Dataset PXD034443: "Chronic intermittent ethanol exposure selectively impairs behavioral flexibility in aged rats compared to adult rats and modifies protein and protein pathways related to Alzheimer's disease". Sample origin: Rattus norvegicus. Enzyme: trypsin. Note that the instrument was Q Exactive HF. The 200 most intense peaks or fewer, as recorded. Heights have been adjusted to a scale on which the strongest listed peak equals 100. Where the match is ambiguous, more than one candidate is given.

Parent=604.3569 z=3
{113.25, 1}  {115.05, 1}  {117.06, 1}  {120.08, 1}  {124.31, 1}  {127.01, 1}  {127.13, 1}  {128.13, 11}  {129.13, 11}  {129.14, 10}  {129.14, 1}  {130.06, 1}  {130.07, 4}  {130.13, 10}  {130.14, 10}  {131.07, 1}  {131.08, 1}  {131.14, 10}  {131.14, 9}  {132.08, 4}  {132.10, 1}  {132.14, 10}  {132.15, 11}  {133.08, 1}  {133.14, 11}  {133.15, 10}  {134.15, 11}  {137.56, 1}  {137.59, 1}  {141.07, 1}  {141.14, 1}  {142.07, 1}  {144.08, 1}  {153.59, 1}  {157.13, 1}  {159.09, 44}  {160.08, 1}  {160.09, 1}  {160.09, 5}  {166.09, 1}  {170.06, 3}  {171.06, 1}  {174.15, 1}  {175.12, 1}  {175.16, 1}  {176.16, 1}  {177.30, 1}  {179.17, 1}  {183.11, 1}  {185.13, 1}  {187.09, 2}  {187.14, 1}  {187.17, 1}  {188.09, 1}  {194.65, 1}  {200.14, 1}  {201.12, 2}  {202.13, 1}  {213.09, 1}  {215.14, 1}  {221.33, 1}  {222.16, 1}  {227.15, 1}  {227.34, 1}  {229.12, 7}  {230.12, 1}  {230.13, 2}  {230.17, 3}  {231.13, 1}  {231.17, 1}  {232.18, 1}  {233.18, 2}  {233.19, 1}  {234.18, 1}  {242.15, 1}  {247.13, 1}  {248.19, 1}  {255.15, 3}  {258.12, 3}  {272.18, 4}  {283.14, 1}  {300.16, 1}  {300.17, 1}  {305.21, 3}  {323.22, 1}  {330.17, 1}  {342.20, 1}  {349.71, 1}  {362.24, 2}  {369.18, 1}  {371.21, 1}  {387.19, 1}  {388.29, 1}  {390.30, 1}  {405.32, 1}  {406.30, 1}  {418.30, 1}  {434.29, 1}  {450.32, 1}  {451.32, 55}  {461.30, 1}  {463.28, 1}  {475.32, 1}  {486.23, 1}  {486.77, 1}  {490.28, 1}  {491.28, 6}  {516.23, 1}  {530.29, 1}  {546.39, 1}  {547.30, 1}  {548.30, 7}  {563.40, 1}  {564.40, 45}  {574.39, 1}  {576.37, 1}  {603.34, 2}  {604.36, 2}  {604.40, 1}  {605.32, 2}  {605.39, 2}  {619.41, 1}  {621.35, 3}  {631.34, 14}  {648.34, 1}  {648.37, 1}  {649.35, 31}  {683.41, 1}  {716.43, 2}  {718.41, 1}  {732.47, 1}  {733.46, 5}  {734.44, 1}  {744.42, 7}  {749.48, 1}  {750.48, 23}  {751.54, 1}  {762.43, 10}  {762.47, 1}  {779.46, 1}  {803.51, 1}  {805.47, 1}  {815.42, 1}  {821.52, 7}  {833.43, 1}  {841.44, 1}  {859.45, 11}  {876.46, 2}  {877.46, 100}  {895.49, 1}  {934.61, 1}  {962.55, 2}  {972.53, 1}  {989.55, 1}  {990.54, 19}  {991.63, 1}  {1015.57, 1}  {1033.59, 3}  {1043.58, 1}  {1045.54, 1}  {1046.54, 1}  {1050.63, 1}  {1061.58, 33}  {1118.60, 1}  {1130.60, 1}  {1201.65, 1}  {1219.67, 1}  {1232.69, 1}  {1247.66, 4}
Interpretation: [TMTpro]-GEGTLDLAWLK[TMTpro] [99%]
Share of listed intensity explained: 91%; Species: Rattus norvegicus
Fragment ions:
451.32,y1 +K[TMTpro]
564.40,y2 +L
750.48,y3 +W
821.52,y4 +A
934.61,y5 +L
362.24,b1 +[TMTpro]-G
491.28,b2 +E
548.30,b3 +G
649.35,b4 +T
762.43,b5 +L
877.46,b6 +D
990.54,b7 +L
1061.58,b8 +A
1247.66,b9 +W
434.29,y1-NH3
546.39,y2-H2O
732.47,y3-H2O
733.46,y3-NH3
803.51,y4-H2O
530.29,b3-H2O
631.34,b4-H2O
744.42,b5-H2O
859.45,b6-H2O
972.53,b7-H2O
1043.58,b8-H2O
463.28,a2
621.35,a4
734.44,a5
962.55,a7
1033.59,a8
1219.67,a9
604.36,prec(3+)
157.13,int LA-CO
185.13,int LA
187.14,int TL-CO
201.12,int LD-CO
215.14,int TL
229.12,int LD
230.13,int AW-CO
258.12,int AW
272.18,int WL-CO
300.16,int DLA
300.17,int WL
330.17,int TLD
342.20,int LDL
371.21,int LAW
387.19,int GTLD
486.23,int DLAW
159.09,immonium W
305.21,cleaved tag
127.13,reporter
128.13,reporter
129.13,reporter
129.14,reporter
129.14,reporter
130.13,reporter
130.14,reporter
131.14,reporter
131.14,reporter
132.14,reporter
132.15,reporter
133.14,reporter
133.15,reporter
134.15,reporter
160.09,immonium W 13C
202.13,int LD-CO 13C
230.12,int LD 13C
231.13,int AW-CO 13C